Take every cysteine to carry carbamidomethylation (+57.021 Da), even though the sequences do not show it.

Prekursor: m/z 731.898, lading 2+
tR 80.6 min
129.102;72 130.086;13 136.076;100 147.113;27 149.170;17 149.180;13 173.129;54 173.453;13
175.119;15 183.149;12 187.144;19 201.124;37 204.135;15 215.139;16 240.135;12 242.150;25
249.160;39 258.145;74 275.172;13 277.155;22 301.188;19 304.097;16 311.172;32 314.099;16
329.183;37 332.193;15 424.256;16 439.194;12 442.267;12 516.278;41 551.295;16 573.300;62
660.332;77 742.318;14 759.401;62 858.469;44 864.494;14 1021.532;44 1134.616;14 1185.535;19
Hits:
- SLGALYVVSGPSGAGK 99%
Modifications: none
Elemental formula: C65H107N17O21
Calculated mass: 1461.7827 Da
Matched intensity: 82%
Bond coverage: 13 of 15
Protein match: Guanylate kinase (gmk, Q8RHI9)
Organism: Fusobacterium nucleatum
Assigned peaks: y1-H2O 129.102, y1-NH3 130.086, Y immonium 136.076, y1 147.113, a2 173.129, b2 201.124, y2 204.135, b3-H2O 240.135, int(LGA) 242.150, int(LY-CO) 249.160, b3 258.145, y3 275.172, int(LY) 277.155, a4 301.188, b4-H2O 311.172, b4 329.183, y4 332.193, b5-H2O 424.256, b5 442.267, y6 516.278, y7 573.300, y8 660.332, y9 759.401, y10 858.469, y11 1021.532, y12 1134.616

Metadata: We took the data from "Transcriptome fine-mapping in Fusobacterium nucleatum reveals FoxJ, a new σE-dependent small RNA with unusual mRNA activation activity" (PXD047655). The sample was obtained from Fusobacterium nucleatum subsp. nucleatum ATCC 23726. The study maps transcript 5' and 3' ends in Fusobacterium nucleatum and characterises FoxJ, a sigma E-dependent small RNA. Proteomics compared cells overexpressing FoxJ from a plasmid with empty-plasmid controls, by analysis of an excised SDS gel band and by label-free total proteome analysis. Recorded for this sample: strain: ATCC 23726; material: cells; genome: NZ_CP028109.1. Proteins were cut into peptides with trypsin. Acquisition details: instrument Orbitrap Fusion, fragmentation HCD.